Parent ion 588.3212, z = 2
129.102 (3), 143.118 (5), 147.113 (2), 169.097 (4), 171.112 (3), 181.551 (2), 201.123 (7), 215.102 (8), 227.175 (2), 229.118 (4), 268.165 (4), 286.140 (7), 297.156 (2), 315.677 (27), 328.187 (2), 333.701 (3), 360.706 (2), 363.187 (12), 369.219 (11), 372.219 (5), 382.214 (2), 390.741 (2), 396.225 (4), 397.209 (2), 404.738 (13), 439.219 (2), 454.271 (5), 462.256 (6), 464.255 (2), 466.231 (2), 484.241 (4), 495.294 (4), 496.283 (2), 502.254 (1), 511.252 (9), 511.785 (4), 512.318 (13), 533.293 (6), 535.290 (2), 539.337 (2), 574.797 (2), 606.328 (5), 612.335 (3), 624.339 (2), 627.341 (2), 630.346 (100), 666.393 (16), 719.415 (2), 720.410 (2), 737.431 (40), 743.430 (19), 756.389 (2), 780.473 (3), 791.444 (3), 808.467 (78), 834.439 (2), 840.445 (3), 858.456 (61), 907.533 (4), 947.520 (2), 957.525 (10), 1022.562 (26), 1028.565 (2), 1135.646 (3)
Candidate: EVLDIAAGM(ox)IK
Estimated confidence: 0.90
Molecular formula: C51H90N12O17S
Precursor mass error: +0.9 ppm
Matched intensity: 6%
Bonds covered: 7 of 10
Measured neutral mass: 1174.628 Da
Order not fixed by the main ion series: E1-V2, G8-I10
Fragment annotation: {"y1-H2O": 129.102, "y1": 147.113, "a2": 201.123, "b2": 229.118, "b4-H2O": 439.219, "y4": 464.255, "y5": 535.290, "y6": 606.328, "y7": 719.415, "y8": 834.439, "y9": 947.520}
Looks chimeric with: KGVNLPGAAVDLPAVSEK, charge 3, m/z 589.00; its peaks: y3 363.187, y4 462.256, b5 512.318, y5 533.293, y6 630.346, b7 666.393, b8 737.431, y7 743.430, b9 808.467, y8 858.456, b10 907.533, y9 957.525, b11 1022.562, y10 1028.565, b12 1135.646

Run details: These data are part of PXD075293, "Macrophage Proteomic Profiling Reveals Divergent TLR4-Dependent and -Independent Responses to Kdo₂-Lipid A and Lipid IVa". The biological source of the sample is Mus musculus. Sample details: strain: immortalized bone-marrow-derived macrophages (iBMDM); material: cells; genotype: wild type; treatment: Pam3CSK4 priming then transfected Kdo2-lipid A (double stimulation); time: 6 h priming then 24 h transfection. Protease: trypsin. The mass spectrometer used was LTQ Orbitrap Elite, with HCD as the fragmentation method.